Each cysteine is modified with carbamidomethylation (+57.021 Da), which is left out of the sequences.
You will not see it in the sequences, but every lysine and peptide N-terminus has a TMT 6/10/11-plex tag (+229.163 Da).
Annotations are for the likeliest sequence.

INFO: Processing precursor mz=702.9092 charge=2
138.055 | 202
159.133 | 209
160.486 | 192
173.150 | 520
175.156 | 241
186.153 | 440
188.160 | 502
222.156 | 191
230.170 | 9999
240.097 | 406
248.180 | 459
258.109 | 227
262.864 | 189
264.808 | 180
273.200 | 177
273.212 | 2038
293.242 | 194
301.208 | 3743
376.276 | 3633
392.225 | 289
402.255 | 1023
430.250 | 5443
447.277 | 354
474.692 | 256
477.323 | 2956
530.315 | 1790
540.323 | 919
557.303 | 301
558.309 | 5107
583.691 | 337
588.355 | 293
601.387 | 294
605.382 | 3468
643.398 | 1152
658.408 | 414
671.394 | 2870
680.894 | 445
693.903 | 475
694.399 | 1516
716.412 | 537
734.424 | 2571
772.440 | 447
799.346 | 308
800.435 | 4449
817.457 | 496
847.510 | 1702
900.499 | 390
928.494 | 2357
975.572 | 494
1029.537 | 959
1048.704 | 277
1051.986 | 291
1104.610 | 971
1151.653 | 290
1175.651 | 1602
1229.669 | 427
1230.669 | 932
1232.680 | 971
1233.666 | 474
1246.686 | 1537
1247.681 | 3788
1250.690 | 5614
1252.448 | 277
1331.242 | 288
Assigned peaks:
y1 +K: 376.276
y2 +T: 477.323
y3 +Q: 605.382
y4 +E: 734.424
y5 +L: 847.510
y6 +Q: 975.572
y7 +E: 1104.610
b1 +A: 301.208
b2 +E: 430.250
b3 +Q: 558.309
b4 +L: 671.394
b5 +E: 800.435
b6 +Q: 928.494
b7 +T: 1029.537
y3-NH3: 588.355
y4-H2O: 716.412
a1: 273.212
a2: 402.255
a3: 530.315
a4: 643.398
a5: 772.440
a6: 900.499
precursor-H2O^2: 693.903
precursor-NH3^2: 694.399
internal-EQ-H2O: 240.097
internal-EQ: 258.109
intact tag: 230.170
Best match: AEQLEQTK
ID confidence: confident, 99%
Mods: only the fixed ones
Calculated mass: 1403.8026 Da
Precursor mass error: +0.9 ppm
Matched intensity: 71%
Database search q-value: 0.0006
Protein's organism: Homo sapiens
Termini: one end was not made by the enzyme

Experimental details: The sample material stems from Homo sapiens. Recorded for this sample: material: lung tissue; clinical group: never-smoker lung adenocarcinoma without EGFR or ALK alteration; extract: tryptic peptides, high-pH reversed-phase fraction, global proteome; fraction: 4. Digestion protease: trypsin. Fragment spectra were generated by HCD and measured on Q Exactive.